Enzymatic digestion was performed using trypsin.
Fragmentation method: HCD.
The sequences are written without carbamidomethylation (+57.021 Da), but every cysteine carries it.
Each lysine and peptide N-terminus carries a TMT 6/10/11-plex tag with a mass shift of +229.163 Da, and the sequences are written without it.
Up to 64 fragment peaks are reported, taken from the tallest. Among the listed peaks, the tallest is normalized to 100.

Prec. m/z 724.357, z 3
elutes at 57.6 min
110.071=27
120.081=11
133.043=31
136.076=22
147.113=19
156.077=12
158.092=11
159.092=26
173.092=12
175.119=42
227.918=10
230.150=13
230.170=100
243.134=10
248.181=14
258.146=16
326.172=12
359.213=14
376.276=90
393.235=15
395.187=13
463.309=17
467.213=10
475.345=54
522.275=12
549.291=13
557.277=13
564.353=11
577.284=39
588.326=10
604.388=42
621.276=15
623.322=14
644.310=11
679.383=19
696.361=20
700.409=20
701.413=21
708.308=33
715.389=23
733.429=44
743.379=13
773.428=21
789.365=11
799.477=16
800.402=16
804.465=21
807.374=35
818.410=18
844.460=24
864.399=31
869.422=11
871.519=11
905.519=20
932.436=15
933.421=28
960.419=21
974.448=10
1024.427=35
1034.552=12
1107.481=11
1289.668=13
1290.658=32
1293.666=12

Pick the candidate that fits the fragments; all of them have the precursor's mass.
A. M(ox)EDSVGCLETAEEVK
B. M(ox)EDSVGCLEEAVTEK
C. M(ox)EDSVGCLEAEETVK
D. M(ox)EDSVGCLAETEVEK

The answer is M(ox)EDSVGCLETAEEVK, option A.

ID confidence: very high
Labelled peaks:
133.043,imm(C(cam))
230.170,whole tag
376.276,y1
475.345,y2
557.277,b3-CH4SO
604.388,y3
621.276,b3
644.310,b4-CH4SO
708.308,b4
733.429,y4
743.379,b5-CH4SO
789.365,b5-H2O
800.402,b6-CH4SO
804.465,y5
807.374,b5
864.399,b6
905.519,y6
1024.427,b7
1034.552,y7
1289.668,y9-H2O